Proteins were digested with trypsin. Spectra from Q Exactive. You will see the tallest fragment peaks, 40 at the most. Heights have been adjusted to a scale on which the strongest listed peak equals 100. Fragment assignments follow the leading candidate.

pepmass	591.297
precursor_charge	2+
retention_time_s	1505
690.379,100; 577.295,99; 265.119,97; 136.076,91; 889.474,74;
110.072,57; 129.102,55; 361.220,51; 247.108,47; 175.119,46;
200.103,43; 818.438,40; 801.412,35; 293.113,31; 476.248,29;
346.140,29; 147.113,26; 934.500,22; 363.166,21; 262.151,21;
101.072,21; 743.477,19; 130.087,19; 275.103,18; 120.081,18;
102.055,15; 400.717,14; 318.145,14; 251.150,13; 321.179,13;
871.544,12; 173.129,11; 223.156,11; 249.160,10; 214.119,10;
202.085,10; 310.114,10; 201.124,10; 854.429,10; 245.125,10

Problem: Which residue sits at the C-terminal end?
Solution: Arginine [R].

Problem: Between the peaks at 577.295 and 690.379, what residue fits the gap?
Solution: Delta = 113.084; match: leucine or isoleucine (L/I) (residue mass 113.084).

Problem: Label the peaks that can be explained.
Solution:
m/z 690.379: y6
m/z 577.295: y5
m/z 265.119: a2
m/z 136.076: immonium Y
m/z 889.474: y8
m/z 361.220: y3
m/z 175.119: y1
m/z 200.103: AQ internal
m/z 818.438: y7
m/z 801.412: y7-17
m/z 293.113: b2
m/z 476.248: y4
m/z 346.140: b3-18
m/z 363.166: YAQ internal
m/z 262.151: y2
m/z 101.072: immonium Q
m/z 275.103: b2-18
m/z 102.055: a1
m/z 400.717: y7-18^2
m/z 245.125: y2-17

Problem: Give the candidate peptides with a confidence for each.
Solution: EYAQLTDVSR 0.99

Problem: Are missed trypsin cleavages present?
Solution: No.